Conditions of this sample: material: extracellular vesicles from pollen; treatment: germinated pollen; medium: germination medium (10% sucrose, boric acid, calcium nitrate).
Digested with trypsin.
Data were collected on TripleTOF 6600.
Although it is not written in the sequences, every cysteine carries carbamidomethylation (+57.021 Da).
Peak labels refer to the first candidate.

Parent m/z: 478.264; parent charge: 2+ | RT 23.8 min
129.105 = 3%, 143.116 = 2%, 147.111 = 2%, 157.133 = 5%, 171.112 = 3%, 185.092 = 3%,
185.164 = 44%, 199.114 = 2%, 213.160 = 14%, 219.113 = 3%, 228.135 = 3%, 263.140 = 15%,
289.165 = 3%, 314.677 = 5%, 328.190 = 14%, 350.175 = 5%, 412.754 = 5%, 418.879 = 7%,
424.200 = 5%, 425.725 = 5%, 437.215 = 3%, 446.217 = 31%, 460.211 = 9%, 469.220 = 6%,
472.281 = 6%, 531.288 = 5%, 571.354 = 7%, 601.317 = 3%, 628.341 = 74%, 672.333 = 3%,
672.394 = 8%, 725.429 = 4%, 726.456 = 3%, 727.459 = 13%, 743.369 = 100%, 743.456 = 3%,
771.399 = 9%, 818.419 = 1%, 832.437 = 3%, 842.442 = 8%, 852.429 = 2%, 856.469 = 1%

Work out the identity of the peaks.
- y2, 289.165
- y4, 531.288
- y5, 628.341
- y5 2+, 314.677
- y6, 743.369
- y7, 842.442
- b2, 213.160
- b3, 328.190
- a2, 185.164

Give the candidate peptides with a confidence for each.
{"LVDPIENR": "very high"}

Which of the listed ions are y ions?
y2, y4, y5, y6 and y7.

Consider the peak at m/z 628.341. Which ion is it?
m/z: 628.341 | Ion: y5 | Description: the last 5 residues (PIENR), charge 1+